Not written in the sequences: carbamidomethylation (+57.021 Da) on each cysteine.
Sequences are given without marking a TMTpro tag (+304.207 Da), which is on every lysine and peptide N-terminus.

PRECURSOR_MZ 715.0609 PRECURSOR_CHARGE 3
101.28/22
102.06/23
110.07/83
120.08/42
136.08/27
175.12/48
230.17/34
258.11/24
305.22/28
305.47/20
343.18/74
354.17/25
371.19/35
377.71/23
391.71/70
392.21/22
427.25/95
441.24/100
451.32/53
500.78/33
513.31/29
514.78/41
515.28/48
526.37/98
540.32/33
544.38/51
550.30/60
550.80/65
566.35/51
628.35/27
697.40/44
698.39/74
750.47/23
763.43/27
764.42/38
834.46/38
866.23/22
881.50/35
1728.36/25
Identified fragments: y1 +K at 451.32, y2 +D at 566.35, y4 +AL at 750.47, b2 +AH at 513.31, b3 +D at 628.35, b4^2 +G at 343.18, b5^2 +P at 391.71, b6 +V at 881.50, b6^2 at 441.24, b7^2 +F at 514.78, b8^2 +A at 550.30, Imm-H at 110.07, Imm-F at 120.08, Imm-Y at 136.08, cleaved tag at 305.22, b8^2+i at 550.80
Shortlist:
1) AHDGPVFAMYALDK - 0.99
Modifications: only the fixed ones | Monoisotopic mass: 2142.1429 Da | Precursor error: +8.4 ppm | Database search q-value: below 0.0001 | Protein: Echinoderm microtubule-associated protein-like 6 (Eml6, Q5SQM0) | Position in protein: 901-914 | Protein's organism: Mus musculus | Precursor neutral mass: 2142.161 Da | Residues the ladder does not order: A1-H2, M9-Y10, A11-L12

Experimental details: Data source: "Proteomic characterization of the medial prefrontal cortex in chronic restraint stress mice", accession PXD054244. organism=Mus musculus. Sample details: material: medial prefrontal cortex. The digesting enzyme was trypsin. Spectra from Orbitrap Fusion Lumos.